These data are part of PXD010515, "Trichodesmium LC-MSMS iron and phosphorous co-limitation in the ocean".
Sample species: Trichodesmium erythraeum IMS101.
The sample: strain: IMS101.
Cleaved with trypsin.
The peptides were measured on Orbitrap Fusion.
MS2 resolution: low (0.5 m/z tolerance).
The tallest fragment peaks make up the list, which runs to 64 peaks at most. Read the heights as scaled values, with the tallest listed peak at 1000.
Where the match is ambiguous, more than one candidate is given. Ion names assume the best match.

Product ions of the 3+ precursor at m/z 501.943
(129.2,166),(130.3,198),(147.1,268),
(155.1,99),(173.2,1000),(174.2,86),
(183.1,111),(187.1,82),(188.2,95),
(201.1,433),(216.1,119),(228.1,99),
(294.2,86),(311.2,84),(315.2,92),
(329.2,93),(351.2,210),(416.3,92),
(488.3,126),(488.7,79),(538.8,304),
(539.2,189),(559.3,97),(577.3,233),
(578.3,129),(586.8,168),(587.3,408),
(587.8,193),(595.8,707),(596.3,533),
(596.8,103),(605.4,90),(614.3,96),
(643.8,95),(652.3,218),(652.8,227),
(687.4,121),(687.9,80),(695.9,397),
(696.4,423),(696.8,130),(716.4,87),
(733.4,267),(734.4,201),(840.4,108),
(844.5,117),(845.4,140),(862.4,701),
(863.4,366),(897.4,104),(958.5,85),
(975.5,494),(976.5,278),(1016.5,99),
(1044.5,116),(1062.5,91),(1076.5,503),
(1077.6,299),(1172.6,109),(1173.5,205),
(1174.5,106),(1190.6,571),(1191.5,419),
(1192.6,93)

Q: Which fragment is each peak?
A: 147.1 y1, 294.2 y2, 351.2 y3, 577.3 y5, 733.4 y6, 862.4 y7, 975.5 y8, 488.3 y8++, 1076.5 y9, 538.8 y9++, 1190.6 y10, 595.8 y10++, 652.8 y11++, 696.4 y12++, 201.1 b2, 559.3 y5-H2O, 716.4 y6-NH3, 844.5 y7-H2O, 845.4 y7-NH3, 958.5 y8-NH3, 1172.6 y10-H2O, 586.8 y10-H2O++, 183.1 b2-H2O, 173.2 a2, 863.4 y7 isotope, 976.5 y8 isotope, 1077.6 y9 isotope, 1191.5 y10 isotope

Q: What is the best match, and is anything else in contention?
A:
1. LSINTIERPEGFK [high, 99%]